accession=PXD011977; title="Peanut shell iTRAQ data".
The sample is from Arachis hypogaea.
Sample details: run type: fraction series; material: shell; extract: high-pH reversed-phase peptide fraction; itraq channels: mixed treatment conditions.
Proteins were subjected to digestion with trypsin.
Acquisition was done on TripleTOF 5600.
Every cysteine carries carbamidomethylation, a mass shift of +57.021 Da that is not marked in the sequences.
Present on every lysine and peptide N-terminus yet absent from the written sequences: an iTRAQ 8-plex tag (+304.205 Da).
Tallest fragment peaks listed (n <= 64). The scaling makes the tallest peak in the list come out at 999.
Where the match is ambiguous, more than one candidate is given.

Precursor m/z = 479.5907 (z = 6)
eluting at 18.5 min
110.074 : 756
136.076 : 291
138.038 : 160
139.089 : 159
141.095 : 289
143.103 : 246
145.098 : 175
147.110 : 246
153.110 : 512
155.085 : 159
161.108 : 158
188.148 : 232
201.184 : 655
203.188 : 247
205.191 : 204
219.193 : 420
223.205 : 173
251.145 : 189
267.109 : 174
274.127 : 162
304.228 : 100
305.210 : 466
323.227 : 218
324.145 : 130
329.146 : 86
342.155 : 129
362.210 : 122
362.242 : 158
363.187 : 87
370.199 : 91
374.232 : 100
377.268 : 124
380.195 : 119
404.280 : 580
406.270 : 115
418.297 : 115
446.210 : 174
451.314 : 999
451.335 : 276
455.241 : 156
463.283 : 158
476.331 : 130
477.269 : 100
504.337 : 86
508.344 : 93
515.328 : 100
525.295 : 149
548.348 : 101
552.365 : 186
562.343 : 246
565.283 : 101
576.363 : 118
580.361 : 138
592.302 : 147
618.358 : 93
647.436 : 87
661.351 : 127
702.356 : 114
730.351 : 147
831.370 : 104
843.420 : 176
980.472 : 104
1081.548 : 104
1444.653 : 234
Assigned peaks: y(1) +K = 451.31 | y(2) +T = 552.37 | b(1) +V = 404.28 | b(3) +TG = 562.34 | b(17)³⁺ = 702.36 | int HGF = 342.16 | int PGPHG = 446.21 | imm. H = 110.07 | imm. Y = 136.08 | tag ion = 305.21
Candidate peptides: {"VTGLTPGPHGFHLHEYGDTTK": "highly likely, 90%"}
Mods: only the fixed ones
Mass error: -4.3 ppm
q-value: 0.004
Neutral mass: 2871.501 Da
Order not fixed by the main ion series: T2-G3, L4-G17, D18-T19